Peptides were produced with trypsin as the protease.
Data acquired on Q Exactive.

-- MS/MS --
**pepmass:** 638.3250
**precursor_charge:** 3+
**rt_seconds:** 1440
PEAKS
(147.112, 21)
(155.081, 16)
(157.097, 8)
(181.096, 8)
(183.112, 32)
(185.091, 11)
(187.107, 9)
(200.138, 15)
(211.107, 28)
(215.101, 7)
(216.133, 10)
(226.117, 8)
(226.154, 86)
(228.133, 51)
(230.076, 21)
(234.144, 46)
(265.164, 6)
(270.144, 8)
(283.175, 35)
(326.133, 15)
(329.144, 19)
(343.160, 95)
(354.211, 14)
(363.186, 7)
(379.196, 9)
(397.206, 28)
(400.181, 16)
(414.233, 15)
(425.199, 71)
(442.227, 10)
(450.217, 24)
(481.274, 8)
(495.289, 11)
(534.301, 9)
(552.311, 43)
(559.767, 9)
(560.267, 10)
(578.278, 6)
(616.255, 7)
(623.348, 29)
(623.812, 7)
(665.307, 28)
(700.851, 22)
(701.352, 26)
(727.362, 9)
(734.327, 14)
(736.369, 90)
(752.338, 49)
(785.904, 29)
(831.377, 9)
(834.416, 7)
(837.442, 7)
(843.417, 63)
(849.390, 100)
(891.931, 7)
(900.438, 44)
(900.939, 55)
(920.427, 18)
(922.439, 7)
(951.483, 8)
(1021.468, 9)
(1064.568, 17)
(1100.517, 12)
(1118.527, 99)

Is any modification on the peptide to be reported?
Nope.

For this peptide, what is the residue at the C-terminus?
K (lysine).

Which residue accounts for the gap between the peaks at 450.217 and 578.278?
Difference 128.061, in line with glutamine (Q) (residue mass 128.059).

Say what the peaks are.
y1 +K (147.112), y2 +S (234.144), y3 +E (363.186), y4 +S (450.217), y5 +Q (578.278), y6 +S (665.307), y7 +S (752.338), y8 +P (849.390), y8^2 (425.199), y9 +A (920.427), y10 +T (1021.468), y11 +P (1118.527), y11^2 (559.767), y12^2 +K (623.812), y14^2 +GP (700.851), y15^2 +A (736.369), y16^2 +V (785.904), y17^2 +D (843.417), y18^2 +N (900.438), b2 +LN (228.133), b3 +D (343.160), b4 +V (442.227), b11 (1064.568), y2-18 (216.133), y5-18 (560.267), y7-18 (734.327), y8-18 (831.377), y11-18 (1100.517), y15-18^2 (727.362), y17-18^2 (834.416), y18-17^2 (891.931), b2-17 (211.107), b3-17 (326.133), a2 (200.138), a4 (414.233), internal GP (155.081), internal PS-28 (157.097), internal PS (185.091), internal DV-28 (187.107), internal DV (215.101), internal AGP (226.117), internal PK (226.154), internal ND (230.076), internal PTA (270.144), internal GPK (283.175), internal NDV (329.144), internal AGPK (354.211), internal NDVA (400.181), internal PKPTA (495.289), internal PSSQSE (616.255), y14^2 M+1 (701.352), y18^2 M+1 (900.939)

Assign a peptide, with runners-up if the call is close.
#1 LNDVAGPKPTAPSSQSESK (confident)

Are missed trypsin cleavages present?
No, none.

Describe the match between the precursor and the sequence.
From the calculated m/z, 638.3252, an error of -0.3 ppm follows.

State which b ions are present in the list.
b2, b3, b4 and b11.